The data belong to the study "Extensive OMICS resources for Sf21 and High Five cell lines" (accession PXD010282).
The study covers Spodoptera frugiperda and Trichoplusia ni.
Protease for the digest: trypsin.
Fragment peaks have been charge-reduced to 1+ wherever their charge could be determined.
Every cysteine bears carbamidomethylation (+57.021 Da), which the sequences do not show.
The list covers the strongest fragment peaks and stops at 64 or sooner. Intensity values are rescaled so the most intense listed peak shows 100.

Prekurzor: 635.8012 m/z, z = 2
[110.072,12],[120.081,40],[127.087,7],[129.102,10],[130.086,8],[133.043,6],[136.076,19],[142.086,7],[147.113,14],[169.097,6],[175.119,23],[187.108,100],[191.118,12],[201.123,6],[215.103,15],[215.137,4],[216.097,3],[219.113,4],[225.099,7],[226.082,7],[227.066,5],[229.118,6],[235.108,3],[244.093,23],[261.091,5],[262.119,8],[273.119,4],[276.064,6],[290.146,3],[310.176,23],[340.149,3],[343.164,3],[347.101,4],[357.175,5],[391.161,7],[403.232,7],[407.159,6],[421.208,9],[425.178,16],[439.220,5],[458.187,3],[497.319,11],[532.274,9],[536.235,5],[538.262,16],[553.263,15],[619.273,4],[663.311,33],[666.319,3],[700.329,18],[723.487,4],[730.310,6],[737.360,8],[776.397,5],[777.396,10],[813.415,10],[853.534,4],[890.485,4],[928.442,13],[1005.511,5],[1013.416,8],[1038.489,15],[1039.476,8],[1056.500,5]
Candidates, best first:
* DVQDLFNEYK: 0.99
Mods: none; Chemical formula: C57H83N13O20; Precursor mass error: +0.1 ppm; Explained intensity: 59%; Cleavages seen: 8 of 9; Order not shown by the fragments: D1-V2
Ions assigned: 120.081 = Imm-F, 129.102 = y1-H2O, 130.086 = y1-NH3, 136.076 = Imm-Y, 147.113 = y1, 187.108 = a2, 201.123 = int DL-CO, 215.103 = b2, 216.097 = int QD-CO, 229.118 = int DL, 244.093 = int QD, 262.119 = int FN, 310.176 = y2, 343.164 = b3, 357.175 = int QDL, 391.161 = int FNE, 407.159 = int NEY, 421.208 = y3-H2O, 439.220 = y3, 458.187 = b4, 536.235 = y4-NH3, 553.263 = y4, 700.329 = y5, 813.415 = y6, 928.442 = y7, 1038.489 = y8-H2O, 1039.476 = y8-NH3, 1056.500 = y8